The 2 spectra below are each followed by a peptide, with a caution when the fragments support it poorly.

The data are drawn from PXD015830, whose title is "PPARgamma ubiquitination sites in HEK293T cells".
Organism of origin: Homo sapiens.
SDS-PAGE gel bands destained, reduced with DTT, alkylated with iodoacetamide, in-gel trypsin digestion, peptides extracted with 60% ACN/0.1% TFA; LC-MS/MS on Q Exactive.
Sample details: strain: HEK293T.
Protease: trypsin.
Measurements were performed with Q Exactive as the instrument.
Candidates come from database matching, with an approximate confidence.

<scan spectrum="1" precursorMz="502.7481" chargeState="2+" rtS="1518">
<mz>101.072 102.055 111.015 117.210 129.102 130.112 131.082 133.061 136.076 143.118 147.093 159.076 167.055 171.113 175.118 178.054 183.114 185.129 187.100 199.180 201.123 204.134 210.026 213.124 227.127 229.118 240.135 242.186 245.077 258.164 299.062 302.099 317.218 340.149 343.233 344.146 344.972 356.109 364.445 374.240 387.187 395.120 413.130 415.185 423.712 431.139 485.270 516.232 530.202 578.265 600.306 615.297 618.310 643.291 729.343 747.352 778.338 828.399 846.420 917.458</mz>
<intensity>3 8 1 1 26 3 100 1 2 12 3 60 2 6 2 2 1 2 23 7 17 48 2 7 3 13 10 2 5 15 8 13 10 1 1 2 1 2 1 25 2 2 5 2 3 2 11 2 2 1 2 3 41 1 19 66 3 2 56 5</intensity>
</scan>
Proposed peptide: none found

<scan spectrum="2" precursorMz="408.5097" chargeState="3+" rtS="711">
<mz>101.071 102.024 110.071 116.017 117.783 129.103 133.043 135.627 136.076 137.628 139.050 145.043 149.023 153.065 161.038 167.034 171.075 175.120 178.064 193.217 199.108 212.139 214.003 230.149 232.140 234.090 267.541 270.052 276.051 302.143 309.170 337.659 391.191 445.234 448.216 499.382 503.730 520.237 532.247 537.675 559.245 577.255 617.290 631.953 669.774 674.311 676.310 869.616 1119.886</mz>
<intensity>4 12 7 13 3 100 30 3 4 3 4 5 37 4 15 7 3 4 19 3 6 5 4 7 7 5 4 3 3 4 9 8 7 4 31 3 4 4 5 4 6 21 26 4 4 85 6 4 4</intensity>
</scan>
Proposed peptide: C[Carbamidomethyl]C[Carbamidomethyl]TKPESE[Carbamidomethyl]R
Confidence in the match: about even
Close rivals: C[Carbamidomethyl]C[Carbamidomethyl]TKPE[Carbamidomethyl]SER, less likely
Labelled peaks for the first candidate: 133.04: a1; 175.12: y1; 337.66: y5(2+); 448.22: y3; 532.25: y8(2+); 559.25: y4-H2O; 577.26: y4; 674.31: y5